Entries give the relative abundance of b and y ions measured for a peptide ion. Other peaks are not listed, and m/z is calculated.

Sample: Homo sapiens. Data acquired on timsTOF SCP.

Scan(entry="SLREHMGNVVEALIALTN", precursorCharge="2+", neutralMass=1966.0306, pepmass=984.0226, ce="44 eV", mz_array=np.array([234.108,347.193,418.230,531.314,623.326,644.398,754.366,925.431,1123.568,1213.679,1344.719,1436.731]), intensity_array=np.array([93,70,84,79,86,100,95,51,70,46,19,12]), label=["y2","y3","y4","y5","b5","y6","b6","b8","b10","y12","y13","b13"])

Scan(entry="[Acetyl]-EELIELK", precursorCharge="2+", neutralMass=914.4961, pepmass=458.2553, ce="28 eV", mz_array=np.array([260.197,301.103,389.239,414.187,502.324,527.271,615.408,656.314,744.450]), intensity_array=np.array([100,62,47,28,83,31,58,28,35]), label=["y2","b2","y3","b3","y4","b4","y5","b5","y6"])

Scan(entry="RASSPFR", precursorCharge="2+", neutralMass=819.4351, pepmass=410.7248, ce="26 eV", mz_array=np.array([402.210,419.240,506.272,593.304,646.331,664.341]), intensity_array=np.array([99,100,96,96,99,73]), label=["b4","y3","y4","y5","b6","y6"])

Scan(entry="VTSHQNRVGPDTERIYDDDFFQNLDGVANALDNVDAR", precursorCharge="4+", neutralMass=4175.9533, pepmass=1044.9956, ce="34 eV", mz_array=np.array([246.156,361.183,460.251,494.246,574.294,607.810,665.323,689.321,778.887,802.405,922.485,987.485,1042.493,1047.498,1058.522,1105.011,1157.591,1214.612,1329.639]), intensity_array=np.array([56,78,55,77,46,100,80,47,96,52,58,24,83,94,28,32,24,59,35]), label=["y2","y3","y4","y9^2","y5","y12^2","y13^2","y6","y15^2","y7","b8","y9","b18^2","y19^2","y10","y20^2","y11","y12","y13"])

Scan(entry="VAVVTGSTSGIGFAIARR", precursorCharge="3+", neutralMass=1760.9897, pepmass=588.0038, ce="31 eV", mz_array=np.array([270.181,369.250,452.280,480.791,574.830,618.346,646.857,697.381,733.447,746.915,790.468,796.449,831.968,960.574]), intensity_array=np.array([34,22,25,36,64,23,32,95,20,100,14,32,22,24]), label=["b3","b4","y8^2","y9^2","y11^2","y12^2","y13^2","y14^2","y6","y15^2","y7","y16^2","y17^2","y9"])

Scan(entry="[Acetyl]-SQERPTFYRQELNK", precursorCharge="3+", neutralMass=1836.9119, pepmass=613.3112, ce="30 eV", mz_array=np.array([371.180,374.240,387.151,503.282,543.252,604.296,631.341,648.341,668.326,732.847,741.353,789.389,790.913,846.410,854.942,888.421,950.505]), intensity_array=np.array([60,45,53,46,38,61,32,41,44,100,10,37,60,43,74,34,35]), label=["b6^2","y3","b3","y4","b4","b9^2","y5","y10^2","b10^2","b11^2","b6","b12^2","y12^2","b13^2","y13^2","b7","y7"])

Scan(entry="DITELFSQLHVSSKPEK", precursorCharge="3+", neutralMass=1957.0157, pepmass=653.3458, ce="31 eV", mz_array=np.array([229.118,330.166,373.208,456.251,459.209,512.793,572.293,588.335,620.338,675.367,693.872,750.414,774.436,793.415,814.936,865.460,911.495]), intensity_array=np.array([69,100,49,46,4,68,32,44,78,51,87,60,41,47,50,66,41]), label=["b2","b3","y3","y8^2","b4","y9^2","b5","y5","y11^2","y6","y12^2","y13^2","y7","b14^2","y14^2","y15^2","y8"])

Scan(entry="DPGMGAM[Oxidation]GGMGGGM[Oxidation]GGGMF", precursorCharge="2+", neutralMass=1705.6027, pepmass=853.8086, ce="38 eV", mz_array=np.array([270.108,297.127,354.148,401.149,411.170,458.170,468.191,529.208,615.227,672.248,676.243,729.269,733.264,786.291,790.286,917.331,921.326,974.353,978.348,1031.374,1035.369,1092.391,1239.426,1296.448,1353.469,1410.490]), intensity_array=np.array([74,59,59,100,28,63,42,53,36,42,23,46,37,12,35,50,38,30,27,31,27,31,24,21,29,16]), label=["b3","y2","y3","b4","y4","b5","y5","b6","y6","y7","b7","y8","b8","y9","b9","y10","b10","y11","b11","y12","b12","b13","b14","b15","b16","b17"])

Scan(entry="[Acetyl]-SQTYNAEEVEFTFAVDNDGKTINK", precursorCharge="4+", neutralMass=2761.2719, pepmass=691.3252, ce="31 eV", mz_array=np.array([258.108,359.156,388.219,522.219,661.341,711.865,785.399,836.342,849.920,1064.453,1193.496]), intensity_array=np.array([54,43,67,70,100,70,54,43,72,92,65]), label=["b2","b3","y7^2","b4","y12^2","y13^2","y14^2","b7","y15^2","b9","b10"])

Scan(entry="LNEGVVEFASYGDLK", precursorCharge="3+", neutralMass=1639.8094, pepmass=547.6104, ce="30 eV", mz_array=np.array([260.197,375.224,432.245,513.267,595.309,612.335,682.341,741.378,753.378,900.446]), intensity_array=np.array([50,75,58,46,27,55,36,15,100,31]), label=["y2","y3","y4","b5","y5","b6","y6","b7","y7","y8"])